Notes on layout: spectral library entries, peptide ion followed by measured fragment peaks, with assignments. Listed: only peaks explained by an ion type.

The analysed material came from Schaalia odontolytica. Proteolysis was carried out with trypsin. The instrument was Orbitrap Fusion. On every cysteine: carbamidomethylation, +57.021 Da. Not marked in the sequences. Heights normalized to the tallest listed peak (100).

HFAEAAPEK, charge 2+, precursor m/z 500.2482
120.081,3 [Imm-F]
129.102,10 [y1-H2O]
130.086,10 [y1-NH3]
147.113,17 [y1]
199.107,5 [PE-CO internal]
227.102,15 [PE internal]
257.139,39 [a2]
272.123,4 [AEA internal]
276.155,7 [y2]
285.134,48 [b2]
338.160,10 [b3-H2O]
343.159,3 [AEAA internal]
355.197,6 [y3-H2O]
356.170,6 [b3]
373.207,82 [y3]
419.191,5 [FAEA internal]
444.245,11 [y4]
485.213,11 [b4]
515.282,13 [y5]
556.250,27 [b5]
599.293,17 [a6]
609.274,6 [b6-H2O]
627.288,79 [b6]
644.322,10 [y6]
715.361,77 [y7]
825.385,3 [a8]
853.380,12 [b8]
862.429,73 [y8]
999.487,100 [prec]
Posterior probability: 0.99